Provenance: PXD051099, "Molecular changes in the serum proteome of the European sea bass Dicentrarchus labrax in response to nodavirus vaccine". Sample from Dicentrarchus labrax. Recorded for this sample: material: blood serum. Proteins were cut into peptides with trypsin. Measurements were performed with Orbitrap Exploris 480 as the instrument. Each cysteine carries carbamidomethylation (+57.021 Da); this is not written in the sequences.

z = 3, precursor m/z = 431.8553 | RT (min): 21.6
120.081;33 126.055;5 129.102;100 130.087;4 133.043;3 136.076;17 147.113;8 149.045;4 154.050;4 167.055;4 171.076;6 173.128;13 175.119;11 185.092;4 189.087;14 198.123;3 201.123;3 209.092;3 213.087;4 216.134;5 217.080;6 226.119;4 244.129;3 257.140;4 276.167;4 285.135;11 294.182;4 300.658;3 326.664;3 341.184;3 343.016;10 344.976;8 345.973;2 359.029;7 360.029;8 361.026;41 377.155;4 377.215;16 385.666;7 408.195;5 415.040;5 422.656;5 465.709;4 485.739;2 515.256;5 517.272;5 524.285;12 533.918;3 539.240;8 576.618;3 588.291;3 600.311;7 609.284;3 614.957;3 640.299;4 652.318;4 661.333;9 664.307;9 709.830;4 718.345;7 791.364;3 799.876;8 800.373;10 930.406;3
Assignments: y1 (147.11), y5 (515.26), y6 (652.32), y6^2+ (326.66), y7^2+ (408.20), y8 (930.41), y8^2+ (465.71), y9^2+ (539.24), b2 (217.08), y1-H2O (129.10), y1-NH3 (130.09), y2-H2O (216.13), a2 (189.09), imm F (120.08), imm Y (136.08)
Leading candidate: SEFDYHSHGSK (strong)
Formula: C56H76N16O20
Monoisotopic mass: 1292.5422 Da
Matched intensity: 41%
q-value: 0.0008
Protein: C3/C5 convertase (si:ch1073-280e3.1, A0A8C4IF69)
Residues: 386-396
Observed mass: 1292.544 Da
Peptide ends: one end was not made by the enzyme